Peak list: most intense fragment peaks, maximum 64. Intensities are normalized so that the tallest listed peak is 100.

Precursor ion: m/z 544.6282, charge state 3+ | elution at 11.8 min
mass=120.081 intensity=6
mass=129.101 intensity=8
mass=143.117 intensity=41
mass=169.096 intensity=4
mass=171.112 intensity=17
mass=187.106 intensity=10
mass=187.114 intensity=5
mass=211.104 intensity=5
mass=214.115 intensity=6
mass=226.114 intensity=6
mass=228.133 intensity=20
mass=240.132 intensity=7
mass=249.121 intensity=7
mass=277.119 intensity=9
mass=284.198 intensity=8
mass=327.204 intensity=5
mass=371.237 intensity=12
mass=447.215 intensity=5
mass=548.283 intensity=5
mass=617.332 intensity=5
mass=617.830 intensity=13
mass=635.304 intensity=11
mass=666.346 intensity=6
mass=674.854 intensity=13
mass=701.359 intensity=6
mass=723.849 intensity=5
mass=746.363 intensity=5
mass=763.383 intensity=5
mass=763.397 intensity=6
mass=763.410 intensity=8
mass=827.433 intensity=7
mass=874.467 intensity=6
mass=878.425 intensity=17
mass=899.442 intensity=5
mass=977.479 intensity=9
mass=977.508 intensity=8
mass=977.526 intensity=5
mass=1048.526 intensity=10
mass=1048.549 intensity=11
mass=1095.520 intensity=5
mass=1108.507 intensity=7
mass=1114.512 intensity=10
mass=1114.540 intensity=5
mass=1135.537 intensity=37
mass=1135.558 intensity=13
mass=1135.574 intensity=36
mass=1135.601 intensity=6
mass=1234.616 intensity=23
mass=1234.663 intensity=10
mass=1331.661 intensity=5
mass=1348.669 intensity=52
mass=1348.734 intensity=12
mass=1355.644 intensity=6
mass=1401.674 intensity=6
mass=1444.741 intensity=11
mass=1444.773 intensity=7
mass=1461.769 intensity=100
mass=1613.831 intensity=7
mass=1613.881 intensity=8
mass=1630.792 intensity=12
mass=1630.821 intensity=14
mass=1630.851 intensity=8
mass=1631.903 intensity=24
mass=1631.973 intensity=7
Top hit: GILNVSAVDKSTGKEN
How sure: confident, 99%
Molecular formula: C68H118N20O26 | Mass error: +6.2 ppm | Backbone bonds with an ion: 10 of 15 | Residues whose order the peaks leave open: G1-I2, S11-T12, G13-N16
Ion assignments:
  143.117 a2
  169.096 int(VS-H2O)
  171.112 b2
  187.106 int(VS)
  228.133 int(LN)
  284.198 b3
  327.204 int(LNV)
  447.215 y4
  635.304 y6
  746.363 y7-NH3
  763.397 y7
  878.425 y8
  977.479 y9
  1048.526 y10
  1135.558 y11
  1234.616 y12
  1331.661 y13-NH3
  1348.669 y13
  1444.741 y14-NH3
  1461.769 y14

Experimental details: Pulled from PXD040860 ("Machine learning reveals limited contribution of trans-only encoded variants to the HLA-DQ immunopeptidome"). The sample originates from Homo sapiens. The samples were not digested with a protease. MS instrument: TripleTOF 5600.